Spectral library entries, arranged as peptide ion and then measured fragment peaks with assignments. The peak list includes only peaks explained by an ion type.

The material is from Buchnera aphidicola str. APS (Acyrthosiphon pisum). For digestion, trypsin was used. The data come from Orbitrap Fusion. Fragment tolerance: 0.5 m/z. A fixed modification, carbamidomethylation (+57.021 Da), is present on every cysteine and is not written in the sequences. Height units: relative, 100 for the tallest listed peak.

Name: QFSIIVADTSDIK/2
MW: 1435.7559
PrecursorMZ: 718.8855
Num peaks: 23
120.11 100 Imm-F
147.13 42 y1
248.08 27 a2
259.06 20 b2-NH3
260.15 35 y2
276.17 21 b2
345.20 32 b3-H2O
363.22 31 b3
458.31 18 b4-H2O
459.26 30 b4-NH3
462.22 19 y4
563.35 27 y5
572.41 19 b5-NH3 or y11-H2O++
589.49 16 b5
670.46 21 b6-H2O
710.12 62 parent-H2O++
749.35 49 y7
750.45 27 y7 13C
848.53 64 y8
849.45 26 y8 13C
961.53 41 y9
1161.73 30 y11
1162.74 23 y11 13C
ID confidence: very high, 99%

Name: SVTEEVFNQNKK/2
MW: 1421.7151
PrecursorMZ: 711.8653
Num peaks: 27
120.13 6 Imm-F
129.17 21 y1-H2O
147.12 16 y1
159.07 100 a2
187.10 37 b2
270.15 14 b3-H2O
288.19 10 b3
371.29 9 y3-H2O
389.30 12 y3
399.22 17 b4-H2O
417.22 8 b4
503.88 8 y8++
517.37 8 y4
546.34 6 b5
568.38 9 y9++
618.75 36 y10++
631.37 24 y5
778.46 53 y6
779.41 9 y6 13C
877.54 35 y7
878.49 13 y7 13C
988.64 7 y8-H2O
1006.61 29 y8
1007.59 9 y8 13C
1135.59 22 y9
1236.73 29 y10
1237.72 7 y10 13C
ID confidence: very high, 99%